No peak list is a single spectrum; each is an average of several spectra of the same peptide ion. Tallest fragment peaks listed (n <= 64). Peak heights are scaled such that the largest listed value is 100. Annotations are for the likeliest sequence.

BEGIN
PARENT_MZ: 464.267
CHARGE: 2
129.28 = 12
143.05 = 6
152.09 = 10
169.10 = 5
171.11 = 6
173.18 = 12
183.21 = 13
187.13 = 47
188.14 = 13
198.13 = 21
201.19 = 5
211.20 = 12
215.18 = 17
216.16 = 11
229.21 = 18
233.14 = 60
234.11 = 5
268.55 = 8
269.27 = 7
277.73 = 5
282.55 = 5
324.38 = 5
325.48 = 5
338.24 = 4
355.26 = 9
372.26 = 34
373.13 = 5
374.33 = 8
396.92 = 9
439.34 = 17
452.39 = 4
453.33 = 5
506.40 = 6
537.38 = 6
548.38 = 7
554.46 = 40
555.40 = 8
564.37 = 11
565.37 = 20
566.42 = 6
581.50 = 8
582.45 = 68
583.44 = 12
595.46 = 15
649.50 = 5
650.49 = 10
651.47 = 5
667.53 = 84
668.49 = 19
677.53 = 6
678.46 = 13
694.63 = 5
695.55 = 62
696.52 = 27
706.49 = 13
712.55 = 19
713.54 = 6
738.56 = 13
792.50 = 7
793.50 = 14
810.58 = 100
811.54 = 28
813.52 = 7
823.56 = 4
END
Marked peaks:
810.58 b7+
582.45 b5+
695.55 b6+
233.14 y2+
372.26 b3+
811.54 b7+ 13C
696.52 b6+ 13C
198.13 b2-H2O+
565.37 b5-NH3+
712.55 y6+
215.18 y2-H2O+
793.50 b7-NH3+
678.46 b6-NH3+
583.44 b5+ 13C
216.16 b2+
564.37 b5-H2O+
355.26 b3-NH3+
792.50 b7-H2O+
813.52 y7+
677.53 b6-H2O+
566.42 b5-NH3+ 13C
713.54 y6+ 13C
373.13 b3+ 13C
452.39 b4-NH3+
Top hit: NTRPLLDV (0.99)
Explained intensity: 54%; Bond coverage: 6 of 7; Order not shown by the fragments: P4-L5

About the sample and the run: The sample was taken from Zea mays. Fragmented by HCD. Fragments were measured at unit resolution, so match them within 0.5 m/z.